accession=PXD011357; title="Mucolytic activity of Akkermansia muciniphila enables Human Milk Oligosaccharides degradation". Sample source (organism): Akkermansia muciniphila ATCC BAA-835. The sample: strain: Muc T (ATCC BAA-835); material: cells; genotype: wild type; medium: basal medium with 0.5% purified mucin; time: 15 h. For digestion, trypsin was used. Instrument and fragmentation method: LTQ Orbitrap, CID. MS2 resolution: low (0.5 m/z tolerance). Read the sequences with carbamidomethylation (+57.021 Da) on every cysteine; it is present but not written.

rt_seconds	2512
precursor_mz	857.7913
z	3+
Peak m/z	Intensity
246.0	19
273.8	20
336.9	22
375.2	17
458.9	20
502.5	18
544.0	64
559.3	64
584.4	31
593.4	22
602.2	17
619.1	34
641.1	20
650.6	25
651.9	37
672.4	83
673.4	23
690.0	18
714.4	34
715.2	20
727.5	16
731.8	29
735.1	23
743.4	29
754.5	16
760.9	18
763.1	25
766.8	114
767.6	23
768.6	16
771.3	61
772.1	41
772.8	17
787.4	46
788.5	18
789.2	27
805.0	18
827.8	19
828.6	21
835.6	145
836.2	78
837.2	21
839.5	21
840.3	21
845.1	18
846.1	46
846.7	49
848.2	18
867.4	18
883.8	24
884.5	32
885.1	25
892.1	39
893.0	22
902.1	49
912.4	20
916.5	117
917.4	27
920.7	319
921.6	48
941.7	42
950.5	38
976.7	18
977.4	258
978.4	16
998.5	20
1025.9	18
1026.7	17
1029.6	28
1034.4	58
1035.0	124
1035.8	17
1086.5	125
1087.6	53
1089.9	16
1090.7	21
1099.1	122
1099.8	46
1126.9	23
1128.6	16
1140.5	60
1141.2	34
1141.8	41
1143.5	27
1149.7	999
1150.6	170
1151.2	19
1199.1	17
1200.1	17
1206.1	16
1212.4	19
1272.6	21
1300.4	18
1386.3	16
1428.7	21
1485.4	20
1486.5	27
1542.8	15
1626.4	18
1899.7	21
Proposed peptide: CITEDLGIKLENVGIEDLGQAKR
Confidence: secure
Other candidates: n/a
Elemental formula: C109H187N31O38S; Calculated mass: 2570.3374 Da; Intensity explained: 61%; Bonds covered: 16 of 22; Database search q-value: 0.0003; Protein match: Chaperonin GroEL (groEL, B2UKV8); Taxon: Akkermansia muciniphila; Neutral mass: 2570.352 Da
Fragment annotation:
mz,ion
559.3,y5
672.4,y6
787.4,y7
916.5,y8
1029.6,y9
1086.5,y10
593.4,y11++
650.6,y12++
1428.7,y13
835.6,y15++
892.1,y16++
920.7,y17++
977.4,y18++
1035.0,y19++
1099.1,y20++
1149.7,y21++
766.8,y21+++
789.2,b7
1143.5,b10
1272.6,b11
743.4,b13++
1542.8,b14
828.6,b15++
950.5,b17++
584.4,y11-H2O++
714.4,b6-H2O
673.4,y6 isotope
715.2,b6-H2O isotope
788.5,y7 isotope
917.4,y8 isotope
1087.6,y10 isotope